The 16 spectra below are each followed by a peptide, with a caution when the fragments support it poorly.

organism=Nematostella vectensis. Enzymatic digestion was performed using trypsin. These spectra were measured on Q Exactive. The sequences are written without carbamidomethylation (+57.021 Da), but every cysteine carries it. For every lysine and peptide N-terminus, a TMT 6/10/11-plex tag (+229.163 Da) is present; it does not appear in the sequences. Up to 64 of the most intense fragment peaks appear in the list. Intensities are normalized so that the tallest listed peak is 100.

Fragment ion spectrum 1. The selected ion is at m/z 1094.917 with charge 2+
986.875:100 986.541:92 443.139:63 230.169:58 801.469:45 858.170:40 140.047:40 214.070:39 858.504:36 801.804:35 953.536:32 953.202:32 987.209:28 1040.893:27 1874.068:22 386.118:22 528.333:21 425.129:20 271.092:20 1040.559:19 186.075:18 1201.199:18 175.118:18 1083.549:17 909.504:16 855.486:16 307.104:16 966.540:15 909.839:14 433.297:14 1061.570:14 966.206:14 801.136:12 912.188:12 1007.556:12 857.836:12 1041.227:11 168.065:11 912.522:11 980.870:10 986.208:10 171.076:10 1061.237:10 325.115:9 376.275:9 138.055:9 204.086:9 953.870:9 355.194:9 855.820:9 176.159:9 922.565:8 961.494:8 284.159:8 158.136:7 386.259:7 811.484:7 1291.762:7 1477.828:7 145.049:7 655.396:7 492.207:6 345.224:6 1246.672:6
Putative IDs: unidentified
Observed mass: 2187.819 Da

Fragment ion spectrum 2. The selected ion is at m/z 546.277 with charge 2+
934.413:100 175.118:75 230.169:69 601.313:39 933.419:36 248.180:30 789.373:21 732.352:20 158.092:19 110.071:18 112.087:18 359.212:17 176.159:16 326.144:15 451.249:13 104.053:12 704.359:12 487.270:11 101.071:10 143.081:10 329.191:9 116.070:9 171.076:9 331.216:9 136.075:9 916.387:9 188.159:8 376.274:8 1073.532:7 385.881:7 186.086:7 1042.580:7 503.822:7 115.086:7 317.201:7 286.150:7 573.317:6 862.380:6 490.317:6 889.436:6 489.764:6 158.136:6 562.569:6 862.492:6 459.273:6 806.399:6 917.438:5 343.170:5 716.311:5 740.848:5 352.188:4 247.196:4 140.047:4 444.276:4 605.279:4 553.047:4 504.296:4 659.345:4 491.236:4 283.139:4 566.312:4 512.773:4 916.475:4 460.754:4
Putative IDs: {"EQNMGQR": "highly likely, 85%"}
Taxon: Nematostella vectensis; Observed mass: 1090.539 Da
Labelled peaks:
175.118 y1+
491.236 y4+
605.279 y5+
359.212 b1+
487.270 b2+
601.313 b3+
732.352 b4+
789.373 b5+
917.438 b6+
158.092 y1-NH3+
286.150 y2-NH3+
343.170 y3-NH3+
716.311 y6-NH3+
331.216 a1+
459.273 a2+
573.317 a3+
704.359 a4+
889.436 a6+
101.071 Q immonium
104.053 M immonium
112.087 R-NH3 immonium
230.169 whole tag

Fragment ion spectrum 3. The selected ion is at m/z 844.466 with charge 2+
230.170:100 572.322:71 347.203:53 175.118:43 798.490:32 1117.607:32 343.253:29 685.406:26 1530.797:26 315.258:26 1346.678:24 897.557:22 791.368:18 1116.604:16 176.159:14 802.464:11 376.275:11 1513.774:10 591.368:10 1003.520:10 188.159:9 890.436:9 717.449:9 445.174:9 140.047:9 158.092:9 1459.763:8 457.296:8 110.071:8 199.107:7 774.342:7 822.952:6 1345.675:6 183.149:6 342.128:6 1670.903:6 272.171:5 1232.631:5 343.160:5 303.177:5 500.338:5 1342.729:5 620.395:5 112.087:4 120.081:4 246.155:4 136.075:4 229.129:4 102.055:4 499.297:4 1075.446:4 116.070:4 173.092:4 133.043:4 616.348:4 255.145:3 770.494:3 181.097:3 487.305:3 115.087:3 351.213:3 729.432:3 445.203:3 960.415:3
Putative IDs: {"INDIIVPTMDTAR": "almost certain, 99%"}
Taxon: Nematostella vectensis; Observed mass: 1686.917 Da
Labelled peaks:
175.118 y1+
246.155 y2+
347.203 y3+
791.368 y7+
890.436 y8+
1003.520 y9+
1116.604 y10+
1345.675 y12+
343.253 b1+
457.296 b2+
572.322 b3+
685.406 b4+
798.490 b5+
897.557 b6+
158.092 y1-NH3+
229.129 y2-NH3+
445.203 y4-NH3+
774.342 y7-NH3+
315.258 a1+
770.494 a5+
173.092 int. TA
181.097 int. PT-H2O
199.107 int. PT
343.160 int. NDI
445.174 int. PTMD
112.087 R-NH3 immonium
230.170 whole tag

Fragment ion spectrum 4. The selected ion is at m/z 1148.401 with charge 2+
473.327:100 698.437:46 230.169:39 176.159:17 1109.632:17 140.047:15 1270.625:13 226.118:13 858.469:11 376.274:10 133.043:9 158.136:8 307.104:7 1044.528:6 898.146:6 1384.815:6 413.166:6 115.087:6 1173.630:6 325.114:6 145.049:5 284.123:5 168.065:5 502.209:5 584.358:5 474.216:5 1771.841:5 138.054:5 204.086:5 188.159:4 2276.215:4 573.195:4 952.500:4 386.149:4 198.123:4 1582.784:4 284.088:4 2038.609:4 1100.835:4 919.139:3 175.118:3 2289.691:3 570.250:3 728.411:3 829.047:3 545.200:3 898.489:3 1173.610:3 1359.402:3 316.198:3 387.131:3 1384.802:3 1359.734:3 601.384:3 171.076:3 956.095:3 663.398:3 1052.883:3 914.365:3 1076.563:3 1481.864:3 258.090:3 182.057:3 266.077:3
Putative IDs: no confident match
Observed mass: 2294.787 Da

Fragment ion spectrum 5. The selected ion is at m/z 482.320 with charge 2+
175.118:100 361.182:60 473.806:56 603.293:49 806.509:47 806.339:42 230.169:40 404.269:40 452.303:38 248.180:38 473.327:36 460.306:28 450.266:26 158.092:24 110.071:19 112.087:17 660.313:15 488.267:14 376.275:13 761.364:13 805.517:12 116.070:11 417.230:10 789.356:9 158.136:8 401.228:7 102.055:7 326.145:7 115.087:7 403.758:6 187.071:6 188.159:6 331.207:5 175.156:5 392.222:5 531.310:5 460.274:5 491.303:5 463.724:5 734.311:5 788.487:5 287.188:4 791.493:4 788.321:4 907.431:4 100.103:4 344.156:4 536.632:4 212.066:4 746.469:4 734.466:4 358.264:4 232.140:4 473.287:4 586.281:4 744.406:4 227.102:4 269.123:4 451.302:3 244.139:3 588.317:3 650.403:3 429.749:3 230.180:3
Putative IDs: not identified
Observed mass: 962.625 Da

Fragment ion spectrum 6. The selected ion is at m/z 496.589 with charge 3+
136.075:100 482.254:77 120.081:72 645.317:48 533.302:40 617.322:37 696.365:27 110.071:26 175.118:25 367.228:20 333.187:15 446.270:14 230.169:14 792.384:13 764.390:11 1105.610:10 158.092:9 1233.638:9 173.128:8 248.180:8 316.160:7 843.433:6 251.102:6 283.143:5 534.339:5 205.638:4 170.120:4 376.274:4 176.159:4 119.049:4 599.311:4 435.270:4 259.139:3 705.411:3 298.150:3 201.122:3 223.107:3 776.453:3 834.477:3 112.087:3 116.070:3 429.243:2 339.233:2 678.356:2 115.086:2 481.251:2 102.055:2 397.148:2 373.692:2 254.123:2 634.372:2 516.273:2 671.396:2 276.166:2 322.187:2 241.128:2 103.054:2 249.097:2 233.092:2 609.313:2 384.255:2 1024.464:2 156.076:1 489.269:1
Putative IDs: {"HDYFYSLGTR": "almost certain, 99%"}
Taxon: Nematostella vectensis; Observed mass: 1486.745 Da
Labelled peaks:
175.118 y1+
276.166 y2+
333.187 y3+
446.270 y4+
533.302 y5+
696.365 y6+
843.433 y7+
367.228 b1+
482.254 b2+
645.317 b3+
792.384 b4+
158.092 y1-NH3+
259.139 y2-NH3+
316.160 y3-NH3+
429.243 y4-NH3+
516.273 y5-NH3+
678.356 y6-H2O+
1024.464 b6-H2O+
339.233 a1+
617.322 a3+
764.390 a4+
173.128 int. SL-CO
201.122 int. SL
223.107 int. YS-CO
233.092 int. YS-H2O
251.102 int. YS
110.071 H immonium
112.087 R-NH3 immonium
120.081 F immonium
136.075 Y immonium
230.169 whole tag

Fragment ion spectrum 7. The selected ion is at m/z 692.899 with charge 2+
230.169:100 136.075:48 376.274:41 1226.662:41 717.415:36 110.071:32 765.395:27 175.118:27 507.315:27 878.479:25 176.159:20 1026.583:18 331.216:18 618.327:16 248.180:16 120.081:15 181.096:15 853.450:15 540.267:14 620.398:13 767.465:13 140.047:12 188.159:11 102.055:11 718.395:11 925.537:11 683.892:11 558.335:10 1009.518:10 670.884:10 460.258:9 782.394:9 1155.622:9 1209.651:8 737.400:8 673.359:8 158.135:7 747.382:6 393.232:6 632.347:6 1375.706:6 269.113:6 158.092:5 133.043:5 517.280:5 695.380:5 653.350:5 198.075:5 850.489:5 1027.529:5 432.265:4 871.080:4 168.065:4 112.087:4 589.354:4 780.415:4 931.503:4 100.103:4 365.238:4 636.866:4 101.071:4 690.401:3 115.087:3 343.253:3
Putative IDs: {"ETGTFIMK": "highly likely, 95%"}
Taxon: Nematostella vectensis; Observed mass: 1383.783 Da
Labelled peaks:
376.274 y1+
507.315 y2+
620.398 y3+
767.465 y4+
925.537 y6+
1026.583 y7+
460.258 b2+
517.280 b3+
618.327 b4+
765.395 b5+
878.479 b6+
1009.518 b7+
747.382 b5-H2O+
331.216 a1+
432.265 a2+
737.400 a5+
850.489 a6+
683.892 parent-H2O++
102.055 E immonium
120.081 F immonium
230.169 whole tag

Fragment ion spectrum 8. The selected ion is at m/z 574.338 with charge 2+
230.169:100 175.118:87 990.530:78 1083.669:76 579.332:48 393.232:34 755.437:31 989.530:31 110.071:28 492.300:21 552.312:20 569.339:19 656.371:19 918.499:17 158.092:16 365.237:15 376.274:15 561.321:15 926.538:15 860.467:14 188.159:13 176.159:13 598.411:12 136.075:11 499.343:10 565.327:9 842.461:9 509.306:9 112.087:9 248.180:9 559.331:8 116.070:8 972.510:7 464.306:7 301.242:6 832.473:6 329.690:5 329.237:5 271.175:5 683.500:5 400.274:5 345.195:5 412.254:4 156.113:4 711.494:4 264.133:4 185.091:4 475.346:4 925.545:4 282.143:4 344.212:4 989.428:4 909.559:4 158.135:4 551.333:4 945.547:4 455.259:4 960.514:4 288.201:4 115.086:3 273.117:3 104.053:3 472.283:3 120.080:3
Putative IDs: {"YVSPPSLR": "highly likely, 90%"}
Taxon: Nematostella vectensis; Observed mass: 1146.661 Da
Labelled peaks:
175.118 y1+
288.201 y2+
472.283 y4+
569.339 y5+
656.371 y6+
755.437 y7+
393.232 b1+
492.300 b2+
579.332 b3+
860.467 b6+
158.092 y1-NH3+
271.175 y2-NH3+
455.259 y4-NH3+
552.312 y5-NH3+
561.321 b3-H2O+
842.461 b6-H2O+
365.237 a1+
464.306 a2+
551.333 a3+
832.473 a6+
565.327 parent-H2O++
185.091 int. SP
264.133 int. SPP-H2O
282.143 int. SPP
112.087 R-NH3 immonium
136.075 Y immonium
230.169 whole tag

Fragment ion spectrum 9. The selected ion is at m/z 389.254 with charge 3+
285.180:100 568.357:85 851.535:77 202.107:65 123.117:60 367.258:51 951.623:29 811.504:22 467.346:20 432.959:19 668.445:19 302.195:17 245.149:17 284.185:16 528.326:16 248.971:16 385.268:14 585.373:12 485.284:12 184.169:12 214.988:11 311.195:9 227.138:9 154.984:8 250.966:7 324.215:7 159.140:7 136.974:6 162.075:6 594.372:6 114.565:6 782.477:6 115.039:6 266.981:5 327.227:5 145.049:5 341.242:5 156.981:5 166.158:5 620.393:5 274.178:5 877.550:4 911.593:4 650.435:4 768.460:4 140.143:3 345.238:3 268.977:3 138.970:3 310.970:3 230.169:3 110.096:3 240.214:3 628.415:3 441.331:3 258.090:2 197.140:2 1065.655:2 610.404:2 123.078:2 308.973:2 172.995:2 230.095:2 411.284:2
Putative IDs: unidentified
Observed mass: 1164.740 Da

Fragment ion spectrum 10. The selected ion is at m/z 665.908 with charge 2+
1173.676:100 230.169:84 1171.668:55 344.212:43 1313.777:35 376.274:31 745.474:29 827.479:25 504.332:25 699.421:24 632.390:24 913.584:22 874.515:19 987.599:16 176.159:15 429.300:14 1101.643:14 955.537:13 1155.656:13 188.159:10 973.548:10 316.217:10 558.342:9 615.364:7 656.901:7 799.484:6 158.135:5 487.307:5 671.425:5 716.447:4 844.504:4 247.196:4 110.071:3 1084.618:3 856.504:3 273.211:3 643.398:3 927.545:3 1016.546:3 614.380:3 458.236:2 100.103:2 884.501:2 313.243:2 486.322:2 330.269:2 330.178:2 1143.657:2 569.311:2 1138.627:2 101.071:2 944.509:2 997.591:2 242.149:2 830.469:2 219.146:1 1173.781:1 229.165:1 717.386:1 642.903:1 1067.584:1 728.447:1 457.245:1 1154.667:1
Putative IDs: {"NLELQQK": "almost certain, 98%"}
Taxon: Nematostella vectensis; Observed mass: 1329.801 Da
Labelled peaks:
376.274 y1+
504.332 y2+
632.390 y3+
745.474 y4+
874.515 y5+
987.599 y6+
344.212 b1+
699.421 b4+
827.479 b5+
955.537 b6+
486.322 y2-H2O+
487.307 y2-NH3+
614.380 y3-H2O+
615.364 y3-NH3+
728.447 y4-NH3+
856.504 y5-H2O+
569.311 b3-NH3+
316.217 a1+
429.300 a2+
558.342 a3+
671.425 a4+
799.484 a5+
927.545 a6+
656.901 parent-H2O++
242.149 int. LQ
101.071 Q immonium
230.169 whole tag

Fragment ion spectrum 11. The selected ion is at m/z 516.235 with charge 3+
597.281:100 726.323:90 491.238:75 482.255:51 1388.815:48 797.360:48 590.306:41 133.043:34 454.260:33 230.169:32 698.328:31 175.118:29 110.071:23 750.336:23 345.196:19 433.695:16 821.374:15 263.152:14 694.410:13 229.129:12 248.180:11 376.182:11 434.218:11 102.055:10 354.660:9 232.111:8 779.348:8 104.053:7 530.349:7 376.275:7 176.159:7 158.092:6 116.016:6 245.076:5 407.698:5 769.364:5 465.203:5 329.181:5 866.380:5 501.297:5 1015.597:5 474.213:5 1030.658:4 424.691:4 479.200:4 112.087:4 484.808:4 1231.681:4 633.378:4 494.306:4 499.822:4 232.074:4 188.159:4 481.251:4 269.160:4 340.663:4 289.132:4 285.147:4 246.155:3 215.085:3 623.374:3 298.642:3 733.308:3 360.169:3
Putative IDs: {"DHDEACVGGMAR": "almost certain, 99%"}
Taxon: Nematostella vectensis; Observed mass: 1545.683 Da
Labelled peaks:
175.118 y1+
246.155 y2+
434.218 y4+
491.238 y5+
590.306 y6+
750.336 y7+
821.374 y8+
345.196 b1+
482.255 b2+
597.281 b3+
726.323 b4+
797.360 b5+
479.200 b6++
158.092 y1-NH3+
229.129 y2-NH3+
360.169 y3-NH3+
474.213 y5-NH3+
733.308 y7-NH3+
354.660 b4-H2O++
779.348 b5-H2O+
454.260 a2+
698.328 a4+
769.364 a5+
232.074 int. AC
245.076 int. DE
102.055 E immonium
104.053 M immonium
110.071 H immonium
112.087 R-NH3 immonium
133.043 C(cam) immonium
230.169 whole tag

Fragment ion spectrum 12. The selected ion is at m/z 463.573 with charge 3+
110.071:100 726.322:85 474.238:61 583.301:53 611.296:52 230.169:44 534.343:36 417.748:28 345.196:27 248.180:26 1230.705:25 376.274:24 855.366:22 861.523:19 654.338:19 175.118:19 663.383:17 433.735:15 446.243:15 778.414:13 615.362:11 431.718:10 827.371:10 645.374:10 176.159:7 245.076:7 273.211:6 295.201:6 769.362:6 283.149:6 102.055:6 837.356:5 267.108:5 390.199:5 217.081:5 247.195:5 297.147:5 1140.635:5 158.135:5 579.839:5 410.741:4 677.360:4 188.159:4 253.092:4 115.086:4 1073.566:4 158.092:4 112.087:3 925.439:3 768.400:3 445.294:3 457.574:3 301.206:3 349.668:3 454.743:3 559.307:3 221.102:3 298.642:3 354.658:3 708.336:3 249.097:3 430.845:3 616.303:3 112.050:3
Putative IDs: {"DEHDEASK": "highly likely, 95%"}
Taxon: Nematostella vectensis; Observed mass: 1387.697 Da
Labelled peaks:
376.274 y1+
534.343 y3+
663.383 y4+
778.414 y5+
345.196 b1+
474.238 b2+
611.296 b3+
726.322 b4+
855.366 b5+
445.294 y2-H2O+
645.374 y4-H2O+
297.147 b3-H2O++
354.658 b4-H2O++
837.356 b5-H2O+
446.243 a2+
583.301 a3+
827.371 a5+
217.081 int. DE-CO
245.076 int. DE
249.097 int. EH-H2O
253.092 int. HD
267.108 int. EH
102.055 E immonium
110.071 H immonium
230.169 whole tag

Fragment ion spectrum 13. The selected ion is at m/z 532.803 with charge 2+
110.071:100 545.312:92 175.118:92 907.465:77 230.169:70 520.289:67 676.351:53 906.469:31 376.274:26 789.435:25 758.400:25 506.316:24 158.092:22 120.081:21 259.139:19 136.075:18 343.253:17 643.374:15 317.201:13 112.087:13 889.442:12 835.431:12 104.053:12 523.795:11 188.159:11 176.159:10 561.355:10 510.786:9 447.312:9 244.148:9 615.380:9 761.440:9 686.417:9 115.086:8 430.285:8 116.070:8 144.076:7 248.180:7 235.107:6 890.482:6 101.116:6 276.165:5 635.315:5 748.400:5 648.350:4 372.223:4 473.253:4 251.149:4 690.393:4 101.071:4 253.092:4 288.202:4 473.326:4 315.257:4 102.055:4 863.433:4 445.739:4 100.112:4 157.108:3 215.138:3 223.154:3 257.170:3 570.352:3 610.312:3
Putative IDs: {"SLDMLTR": "highly likely, 90%"}
Taxon: Nematostella vectensis; Observed mass: 1063.591 Da
Labelled peaks:
175.118 y1+
276.165 y2+
520.289 y4+
635.315 y5+
748.400 y6+
317.201 b1+
430.285 b2+
545.312 b3+
676.351 b4+
789.435 b5+
890.482 b6+
157.108 y1-H2O+
158.092 y1-NH3+
259.139 y2-NH3+
372.223 y3-NH3+
761.440 a5+
523.795 parent-H2O++
215.138 int. LT
104.053 M immonium
112.087 R-NH3 immonium
230.169 whole tag

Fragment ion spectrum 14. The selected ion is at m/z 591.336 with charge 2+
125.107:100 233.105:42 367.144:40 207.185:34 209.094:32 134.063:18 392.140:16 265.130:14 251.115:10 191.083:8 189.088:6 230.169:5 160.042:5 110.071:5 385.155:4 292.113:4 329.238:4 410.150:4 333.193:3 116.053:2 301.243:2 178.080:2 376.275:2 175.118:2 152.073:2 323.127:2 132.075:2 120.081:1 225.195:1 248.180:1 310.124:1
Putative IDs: unidentified
Observed mass: 1180.657 Da

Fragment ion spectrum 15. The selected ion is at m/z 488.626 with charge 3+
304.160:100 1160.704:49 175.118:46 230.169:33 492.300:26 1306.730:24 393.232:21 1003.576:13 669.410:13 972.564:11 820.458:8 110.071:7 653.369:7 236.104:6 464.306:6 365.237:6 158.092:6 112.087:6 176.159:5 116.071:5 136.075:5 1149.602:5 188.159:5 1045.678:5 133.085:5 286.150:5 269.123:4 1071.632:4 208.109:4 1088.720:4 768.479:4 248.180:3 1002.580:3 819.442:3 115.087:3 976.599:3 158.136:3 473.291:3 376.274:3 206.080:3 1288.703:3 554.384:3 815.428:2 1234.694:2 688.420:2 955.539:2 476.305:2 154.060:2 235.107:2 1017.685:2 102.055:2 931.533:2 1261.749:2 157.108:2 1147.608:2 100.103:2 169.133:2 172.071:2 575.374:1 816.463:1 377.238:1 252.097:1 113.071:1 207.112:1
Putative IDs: {"YVPVKDER": "highly likely, 90%"}
Taxon: Nematostella vectensis; Observed mass: 1462.856 Da
Labelled peaks:
175.118 y1+
304.160 y2+
972.564 y6+
1071.632 y7+
393.232 b1+
492.300 b2+
688.420 b4+
1045.678 b5+
1160.704 b6+
157.108 y1-H2O+
158.092 y1-NH3+
286.150 y2-H2O+
955.539 y6-NH3+
365.237 a1+
464.306 a2+
1017.685 a5+
473.291 int. KD
554.384 int. PVK
669.410 int. PVKD
102.055 E immonium
112.087 R-NH3 immonium
136.075 Y immonium
230.169 whole tag

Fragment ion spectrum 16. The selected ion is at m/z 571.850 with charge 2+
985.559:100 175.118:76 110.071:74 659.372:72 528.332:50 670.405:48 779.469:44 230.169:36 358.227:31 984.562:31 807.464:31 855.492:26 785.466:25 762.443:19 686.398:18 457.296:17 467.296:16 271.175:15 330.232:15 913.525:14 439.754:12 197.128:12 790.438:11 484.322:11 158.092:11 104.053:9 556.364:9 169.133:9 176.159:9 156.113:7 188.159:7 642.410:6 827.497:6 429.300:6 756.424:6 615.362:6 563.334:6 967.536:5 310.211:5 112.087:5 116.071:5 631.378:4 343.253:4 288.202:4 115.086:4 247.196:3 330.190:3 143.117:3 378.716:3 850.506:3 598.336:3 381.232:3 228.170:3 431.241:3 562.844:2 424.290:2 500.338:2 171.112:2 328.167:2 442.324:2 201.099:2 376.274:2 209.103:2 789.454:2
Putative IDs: {"GALGMPVLR": "highly likely, 85%"}
Taxon: Nematostella vectensis; Observed mass: 1141.685 Da
Labelled peaks:
175.118 y1+
288.202 y2+
484.322 y4+
615.362 y5+
785.466 y7+
358.227 b2+
528.332 b4+
659.372 b5+
756.424 b6+
855.492 b7+
158.092 y1-NH3+
271.175 y2-NH3+
467.296 y4-NH3+
598.336 y5-NH3+
330.232 a2+
500.338 a4+
631.378 a5+
827.497 a7+
562.844 parent-H2O++
563.334 parent-NH3++
310.211 int. PVL
328.167 int. MPV
104.053 M immonium
112.087 R-NH3 immonium
230.169 whole tag